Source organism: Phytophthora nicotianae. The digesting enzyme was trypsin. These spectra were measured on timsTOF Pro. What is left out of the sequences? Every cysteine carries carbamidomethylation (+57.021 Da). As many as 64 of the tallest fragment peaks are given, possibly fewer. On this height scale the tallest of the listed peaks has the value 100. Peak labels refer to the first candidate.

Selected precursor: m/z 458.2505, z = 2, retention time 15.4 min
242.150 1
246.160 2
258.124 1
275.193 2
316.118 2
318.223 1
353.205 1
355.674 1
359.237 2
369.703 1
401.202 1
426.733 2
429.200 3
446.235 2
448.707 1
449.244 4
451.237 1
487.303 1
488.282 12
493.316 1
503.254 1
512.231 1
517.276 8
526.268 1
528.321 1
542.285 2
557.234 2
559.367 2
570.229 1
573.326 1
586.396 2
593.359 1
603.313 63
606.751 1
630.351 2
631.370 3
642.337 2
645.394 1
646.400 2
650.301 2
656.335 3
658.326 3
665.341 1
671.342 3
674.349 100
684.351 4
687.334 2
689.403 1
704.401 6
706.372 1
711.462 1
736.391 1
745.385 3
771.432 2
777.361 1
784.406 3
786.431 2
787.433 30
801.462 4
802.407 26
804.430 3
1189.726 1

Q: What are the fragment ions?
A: 246.16 is y(2), 359.24 is y(3), 488.28 is y(4), 603.31 is y(5), 674.35 is y(6), 787.43 is y(7), 242.15 is b(3), 656.34 is y(6)-H2O, 449.24 is p-H2O++, 429.20 is LADE internal

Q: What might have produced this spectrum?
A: GALADEIAR - 98%

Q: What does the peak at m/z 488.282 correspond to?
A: The identity of the m/z 488.282 peak is y(4): the last 4 residues (EIAR), charge 1+.

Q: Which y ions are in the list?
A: y2, y3, y4, y5, y6 and y7.